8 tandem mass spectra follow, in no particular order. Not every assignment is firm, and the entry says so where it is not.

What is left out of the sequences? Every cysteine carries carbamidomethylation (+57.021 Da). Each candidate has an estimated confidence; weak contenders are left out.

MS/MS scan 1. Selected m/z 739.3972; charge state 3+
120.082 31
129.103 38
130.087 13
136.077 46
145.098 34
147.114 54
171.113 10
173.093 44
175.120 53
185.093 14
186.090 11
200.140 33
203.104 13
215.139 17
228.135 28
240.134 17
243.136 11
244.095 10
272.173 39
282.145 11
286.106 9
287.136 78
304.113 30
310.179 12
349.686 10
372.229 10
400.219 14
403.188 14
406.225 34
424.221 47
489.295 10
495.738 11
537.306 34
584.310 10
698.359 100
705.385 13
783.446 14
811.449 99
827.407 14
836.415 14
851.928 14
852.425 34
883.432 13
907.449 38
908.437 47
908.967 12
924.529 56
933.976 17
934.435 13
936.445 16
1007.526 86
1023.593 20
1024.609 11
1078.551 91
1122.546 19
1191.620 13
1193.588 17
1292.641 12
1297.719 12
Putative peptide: RIENANILVANTAMDTDKVK, probability 99%
Formula: C93H162N28O32S
Calculated monoisotopic mass: 2215.1631 Da
Error: +3.0 ppm
Bonds covered: 11 of 19
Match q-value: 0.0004
Protein's organism: Arabidopsis thaliana
Observed mass: 2215.170 Da
Labelled peaks: 129.103: y1-H2O+; 130.087: y1-NH3+; 147.114: y1+; 287.136: int ANT; 349.686: b6++; 406.225: b7++; 489.295: y4+; 584.310: b5+; 698.359: b6+; 705.385: y6+; 783.446: a7+; 811.449: b7+; 836.415: y7+; 907.449: y8+; 924.529: b8+; 1023.593: b9+; 1122.546: y10+; 1193.588: y11+; 1292.641: y12+

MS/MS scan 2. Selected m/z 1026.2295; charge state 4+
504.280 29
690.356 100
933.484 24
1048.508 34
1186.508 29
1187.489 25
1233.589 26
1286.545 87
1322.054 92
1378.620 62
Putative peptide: [Acetyl]-SWQSYVDDHLMCDVEGNHLTAAAILGQDGSVWAQSAK, probability 60%
Observed mass: 4100.889 Da
Labelled peaks: 504.280: y5+; 690.356: y6+; 933.484: y9+; 1048.508: y10+; 1233.589: y12+; 1286.545: b22++; 1322.054: b23++; 1378.620: b24++

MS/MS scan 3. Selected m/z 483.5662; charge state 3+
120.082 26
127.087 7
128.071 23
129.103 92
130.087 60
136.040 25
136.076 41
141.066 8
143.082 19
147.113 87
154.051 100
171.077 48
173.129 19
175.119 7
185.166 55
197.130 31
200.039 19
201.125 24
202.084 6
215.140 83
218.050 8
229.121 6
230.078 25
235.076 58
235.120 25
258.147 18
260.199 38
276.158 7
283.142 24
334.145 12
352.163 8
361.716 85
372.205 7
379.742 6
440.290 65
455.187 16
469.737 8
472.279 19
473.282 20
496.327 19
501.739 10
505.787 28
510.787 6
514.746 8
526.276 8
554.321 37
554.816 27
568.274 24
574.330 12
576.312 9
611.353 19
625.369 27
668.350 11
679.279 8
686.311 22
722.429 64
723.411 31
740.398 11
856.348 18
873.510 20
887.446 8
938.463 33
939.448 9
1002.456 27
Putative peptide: SM[Oxidation]VIDM[Oxidation]EDHVLK, probability 99%
Formula: C60H101N15O22S2
Calculated monoisotopic mass: 1447.6687 Da
Error: +5.6 ppm
Bonds covered: 9 of 11
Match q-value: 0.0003
Observed mass: 1447.677 Da
Labelled peaks: 129.103: y1-H2O+; 130.087: y1-NH3+; 147.113: y1+; 171.077: b2-CH4SO+; 235.076: b2+; 260.199: y2+; 334.145: b3+; 352.163: int DHV; 469.737: y8-CH4SO++; 496.327: y4+; 501.739: y8++; 611.353: y5+; 740.398: y6+; 887.446: y7+; 938.463: y8-CH4SO+; 1002.456: y8+

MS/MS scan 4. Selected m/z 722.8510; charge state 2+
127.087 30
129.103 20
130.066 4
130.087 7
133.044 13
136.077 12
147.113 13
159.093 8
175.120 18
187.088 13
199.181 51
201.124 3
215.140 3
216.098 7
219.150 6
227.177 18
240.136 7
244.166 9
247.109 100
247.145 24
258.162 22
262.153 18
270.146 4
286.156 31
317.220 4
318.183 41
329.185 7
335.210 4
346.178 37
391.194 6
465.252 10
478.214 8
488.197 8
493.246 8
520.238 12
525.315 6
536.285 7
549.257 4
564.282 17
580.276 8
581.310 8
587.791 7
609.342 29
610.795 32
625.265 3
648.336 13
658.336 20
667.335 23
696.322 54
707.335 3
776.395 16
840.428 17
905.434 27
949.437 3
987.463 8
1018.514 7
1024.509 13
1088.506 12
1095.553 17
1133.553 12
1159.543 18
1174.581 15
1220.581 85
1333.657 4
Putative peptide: VWATM[Oxidation]GEEHAAVK, probability 90%
Formula: C63H97N17O20S
Calculated monoisotopic mass: 1443.6816 Da
Error: +4.0 ppm
Bonds covered: 7 of 12
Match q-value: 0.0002
Observed mass: 1443.687 Da
Labelled peaks: 129.103: y1-H2O+; 130.087: y1-NH3+; 147.113: y1+; 159.093: immonium W; 258.162: a2+; 286.156: b2+; 317.220: y3+; 525.315: y5+; 580.276: y11++; 840.428: y8+; 987.463: y9+; 1024.509: y10-CH4SO+; 1088.506: y10+; 1095.553: y11-CH4SO+; 1159.543: y11+

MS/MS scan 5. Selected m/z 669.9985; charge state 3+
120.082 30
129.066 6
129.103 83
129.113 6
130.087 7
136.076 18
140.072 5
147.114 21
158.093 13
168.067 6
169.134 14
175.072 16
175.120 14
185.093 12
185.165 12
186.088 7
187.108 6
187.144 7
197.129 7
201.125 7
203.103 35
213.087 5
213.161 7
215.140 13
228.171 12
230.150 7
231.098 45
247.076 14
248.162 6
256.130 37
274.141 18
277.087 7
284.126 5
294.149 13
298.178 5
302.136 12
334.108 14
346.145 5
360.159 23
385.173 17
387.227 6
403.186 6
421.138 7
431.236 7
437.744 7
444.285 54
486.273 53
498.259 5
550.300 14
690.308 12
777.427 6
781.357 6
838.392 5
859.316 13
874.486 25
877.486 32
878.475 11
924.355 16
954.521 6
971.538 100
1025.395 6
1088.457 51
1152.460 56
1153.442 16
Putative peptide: TEATITSGEM[Oxidation]PPNLGQAFK, probability 90%
Formula: C86H138N22O31S
Calculated monoisotopic mass: 2006.9619 Da
Error: +5.9 ppm
Bonds covered: 8 of 18
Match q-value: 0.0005
Observed mass: 2006.974 Da
Labelled peaks: 120.082: immonium F; 129.103: y1-H2O+; 130.087: y1-NH3+; 147.114: y1+; 203.103: a2+; 213.087: b2-H2O+; 231.098: b2+; 274.141: a3+; 284.126: b3-H2O+; 302.136: b3+; 334.108: int GEM[Oxidation]; 385.173: b4-H2O+; 387.227: int ATIT; 403.186: b4+; 421.138: int SGEM[Oxidation]; 437.744: y8++; 486.273: y9++; 498.259: b5-H2O+; 550.300: y5+; 777.427: y7+; 874.486: y8+; 954.521: y9-NH3+; 971.538: y9+

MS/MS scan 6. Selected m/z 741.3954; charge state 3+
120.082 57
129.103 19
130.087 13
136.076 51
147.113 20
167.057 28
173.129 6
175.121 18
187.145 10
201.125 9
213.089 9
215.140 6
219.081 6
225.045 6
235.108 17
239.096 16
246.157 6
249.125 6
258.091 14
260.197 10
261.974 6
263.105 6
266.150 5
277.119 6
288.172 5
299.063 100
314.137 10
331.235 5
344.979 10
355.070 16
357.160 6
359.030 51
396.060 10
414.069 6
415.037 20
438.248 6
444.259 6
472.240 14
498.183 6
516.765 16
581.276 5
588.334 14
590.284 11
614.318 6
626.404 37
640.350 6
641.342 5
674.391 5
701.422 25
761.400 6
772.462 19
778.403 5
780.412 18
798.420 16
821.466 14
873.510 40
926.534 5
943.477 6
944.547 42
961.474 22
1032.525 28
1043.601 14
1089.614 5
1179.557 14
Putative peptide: LPCVGLGTYAM[Oxidation]VATAIEQAIK, probability 99%
Formula: C98H164N24O30S2
Calculated monoisotopic mass: 2221.1487 Da
Error: +7.1 ppm
Bonds covered: 13 of 20
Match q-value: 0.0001
Observed mass: 2221.164 Da
Labelled peaks: 129.103: y1-H2O+; 130.087: y1-NH3+; 136.076: immonium Y; 147.113: y1+; 260.197: y2+; 331.235: y3+; 357.160: int PCV; 588.334: y5+; 640.350: b6+; 701.422: y6+; 772.462: y7+; 780.412: b8-H2O+; 798.420: b8+; 873.510: y8+; 926.534: y9-H2O+; 943.477: b9-H2O+; 944.547: y9+; 961.474: b9+; 1032.525: b10+; 1043.601: y10+; 1179.557: b11+

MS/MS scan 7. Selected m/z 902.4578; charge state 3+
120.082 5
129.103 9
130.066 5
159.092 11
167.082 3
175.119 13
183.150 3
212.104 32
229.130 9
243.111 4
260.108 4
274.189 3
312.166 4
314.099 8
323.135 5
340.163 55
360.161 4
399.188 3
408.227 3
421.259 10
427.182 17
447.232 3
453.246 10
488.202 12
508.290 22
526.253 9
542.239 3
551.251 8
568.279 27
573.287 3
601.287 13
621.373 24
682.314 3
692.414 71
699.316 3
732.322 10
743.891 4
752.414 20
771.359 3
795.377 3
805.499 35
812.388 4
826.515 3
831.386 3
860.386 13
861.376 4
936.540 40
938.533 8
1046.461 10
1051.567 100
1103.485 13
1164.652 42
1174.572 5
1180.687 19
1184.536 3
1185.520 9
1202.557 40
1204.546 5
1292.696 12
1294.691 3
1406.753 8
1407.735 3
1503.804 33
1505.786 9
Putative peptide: DKEDIMQWGVPNQIDMIALSFVR, probability 99%
Formula: C120H189N31O36S2
Calculated monoisotopic mass: 2704.3353 Da
Error: +6.0 ppm
Bonds covered: 19 of 22
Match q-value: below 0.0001
Protein's organism: Arabidopsis thaliana
Observed mass: 2704.352 Da
Labelled peaks: 120.082: immonium F; 159.092: immonium W; 175.119: y1+; 212.104: int PN; 243.111: int NQ; 260.108: int MQ; 274.189: y2+; 340.163: int PNQ; 360.161: int DIM; 421.259: y3+; 453.246: int PNQI; 488.202: b4+; 508.290: y4+; 568.279: int PNQID; 573.287: a5+; 601.287: b5+; 621.373: y5+; 692.414: y6+; 699.316: int PNQIDM; 732.322: b6+; 743.891: y13-NH3++; 752.414: y13++; 771.359: b13++; 805.499: y7+; 860.386: b7+; 936.540: y8+; 1046.461: b8+; 1051.567: y9+; 1103.485: b9+; 1164.652: y10+; 1184.536: b10-H2O+; 1185.520: b10-NH3+; 1202.557: b10+; 1292.696: y11+; 1406.753: y12+; 1503.804: y13+

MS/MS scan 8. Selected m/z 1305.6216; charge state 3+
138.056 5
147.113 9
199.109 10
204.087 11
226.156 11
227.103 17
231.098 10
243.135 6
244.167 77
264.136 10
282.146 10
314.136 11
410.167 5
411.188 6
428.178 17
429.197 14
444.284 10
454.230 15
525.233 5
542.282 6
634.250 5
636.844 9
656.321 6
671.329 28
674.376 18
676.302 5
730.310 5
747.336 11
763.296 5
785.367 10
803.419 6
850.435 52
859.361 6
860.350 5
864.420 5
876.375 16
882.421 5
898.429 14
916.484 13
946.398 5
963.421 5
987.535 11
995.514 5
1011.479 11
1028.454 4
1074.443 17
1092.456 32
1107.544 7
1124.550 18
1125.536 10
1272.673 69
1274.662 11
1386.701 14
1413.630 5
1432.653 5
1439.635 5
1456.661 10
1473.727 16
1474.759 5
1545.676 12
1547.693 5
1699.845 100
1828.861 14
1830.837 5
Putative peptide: IETNAM[Oxidation]AESEPELNPTTELEPESNPSTALETESIPK, probability 99%
Formula: C164H264N40O68S
Calculated monoisotopic mass: 3913.8150 Da
Error: +7.1 ppm
Bonds covered: 18 of 35
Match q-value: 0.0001
Protein's organism: Arabidopsis thaliana
Observed mass: 3913.843 Da
Labelled peaks: 147.113: y1+; 199.109: int PT; 226.156: y2-H2O+; 227.103: int EP; 231.098: int ET; 243.135: b2+; 244.167: y2+; 314.136: int SEP; 428.178: int PESN; 429.197: int PTTE; 444.284: y4+; 454.230: int PELN; 525.233: int PESNP; 542.282: int PTTEL; 636.844: y12++; 671.329: int PTTELE; 674.376: y6+; 676.302: b6+; 730.310: b7-NH3+; 747.336: b7+; 803.419: y7+; 850.435: y16++; 859.361: b8-NH3+; 876.375: b8+; 946.398: b9-NH3+; 963.421: b9+; 987.535: y9+; 1028.454: b10-CH4SO+; 1074.443: b10-H2O+; 1092.456: b10+; 1272.673: y12+; 1386.701: y13+; 1413.630: b13-H2O+; 1473.727: y14+; 1545.676: b14+; 1699.845: y16+; 1828.861: y17+

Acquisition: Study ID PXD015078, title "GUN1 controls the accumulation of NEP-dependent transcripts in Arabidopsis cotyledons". Source species: Arabidopsis thaliana. Digestion of the proteins employed trypsin. These spectra were measured on Q Exactive.